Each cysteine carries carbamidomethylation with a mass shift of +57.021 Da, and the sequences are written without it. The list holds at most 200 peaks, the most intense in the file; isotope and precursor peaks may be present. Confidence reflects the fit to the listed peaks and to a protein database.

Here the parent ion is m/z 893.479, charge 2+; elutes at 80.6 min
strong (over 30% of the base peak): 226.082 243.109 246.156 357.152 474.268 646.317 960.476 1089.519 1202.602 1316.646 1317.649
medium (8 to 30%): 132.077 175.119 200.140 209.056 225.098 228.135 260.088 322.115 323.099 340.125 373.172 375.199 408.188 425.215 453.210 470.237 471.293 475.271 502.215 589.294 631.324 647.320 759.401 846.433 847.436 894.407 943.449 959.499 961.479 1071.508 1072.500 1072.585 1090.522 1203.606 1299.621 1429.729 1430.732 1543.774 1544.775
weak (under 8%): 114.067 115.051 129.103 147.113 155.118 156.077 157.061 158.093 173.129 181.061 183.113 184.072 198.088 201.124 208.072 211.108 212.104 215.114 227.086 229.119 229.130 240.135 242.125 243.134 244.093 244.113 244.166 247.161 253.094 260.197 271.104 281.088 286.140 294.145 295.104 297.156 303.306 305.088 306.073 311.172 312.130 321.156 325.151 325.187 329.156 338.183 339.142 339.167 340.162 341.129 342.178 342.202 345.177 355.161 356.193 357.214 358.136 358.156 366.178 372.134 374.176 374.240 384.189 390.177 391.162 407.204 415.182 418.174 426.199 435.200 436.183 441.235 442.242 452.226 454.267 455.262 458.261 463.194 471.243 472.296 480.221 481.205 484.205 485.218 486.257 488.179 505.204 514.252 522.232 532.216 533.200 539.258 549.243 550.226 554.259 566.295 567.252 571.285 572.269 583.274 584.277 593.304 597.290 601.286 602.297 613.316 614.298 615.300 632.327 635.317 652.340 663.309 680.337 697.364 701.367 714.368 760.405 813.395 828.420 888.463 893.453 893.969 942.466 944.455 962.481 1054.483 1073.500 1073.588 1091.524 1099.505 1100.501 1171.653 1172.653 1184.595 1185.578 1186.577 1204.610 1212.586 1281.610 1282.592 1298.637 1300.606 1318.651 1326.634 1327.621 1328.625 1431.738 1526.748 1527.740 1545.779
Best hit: ISGDLEVLAEKCPNLK
Match probability: 85%
Competing matches: none
Formula: C77H132N20O26S; Share of listed intensity explained: 10%; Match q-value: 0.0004; Measured neutral mass: 1784.943 Da; Stretches of unproven order: I1-S2, G3-D4, E10-K11
Ions assigned: y1 at 147.113 | y2 at 260.197 | y3 at 374.240 | y4 at 471.293 | y5 at 631.324 | y7 at 888.463 | y8 at 959.499 | y9 at 1072.585 | y10 at 1171.653 | b2 at 201.124 | b4 at 373.172 | b5 at 486.257 | b6 at 615.300 | b7 at 714.368 | b14 at 1526.748 | y1-H2O at 129.103 | y3-NH3 at 357.214 | y4-NH3 at 454.267 | y5-NH3 at 614.298 | y8-NH3 at 942.466 | y15-NH3²⁺ at 828.420 | b2-H2O at 183.113 | b3-H2O at 240.135 | b4-H2O at 355.161 | b6-H2O at 597.290 | b12-NH3 at 1298.637 | a2 at 173.129 | a4 at 345.177 | a5 at 458.261 | b4 iso1 at 374.176 | y4 iso1 at 472.296 | y5 iso1 at 632.327 | y9 iso1 at 1073.588 | y10 iso1 at 1172.653 | b14 iso1 at 1527.740
Likely also present: NQNINLENSLGDVEAR, 2+, precursor 893.44. Ions: y1 at 175.119 | b2 at 243.109 | y2 at 246.156 | b3 at 357.152 | y3 at 375.199 | b4 at 470.237 | y4 at 474.268 | b5 at 584.277 | y5 at 589.294 | y6 at 646.317 | b6 at 697.364 | y7 at 759.401 | y8 at 846.433 | y9 at 960.476 | y10 at 1089.519 | y11 at 1202.602 | y12 at 1316.646 | y13 at 1429.729 | y14 at 1543.774

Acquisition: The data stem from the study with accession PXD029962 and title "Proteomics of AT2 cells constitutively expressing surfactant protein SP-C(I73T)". The sample derives from Mus musculus. Proteomic comparison of isolated lung alveolar type 2 cells from postnatal day 21 mice. Mice carry the surfactant protein C I73T knock-in mutation, with or without AT2-specific Emc3 deletion, and are compared with controls. The aim is to see how Emc3 loss changes the proteome altered by the mutation. The sample: strain: C57BL/6J; material: isolated lung alveolar type 2 cells; genotype: wild type (WT/CreERT). The protease used was trypsin. MS/MS on Q Exactive HF, fragmentation by HCD.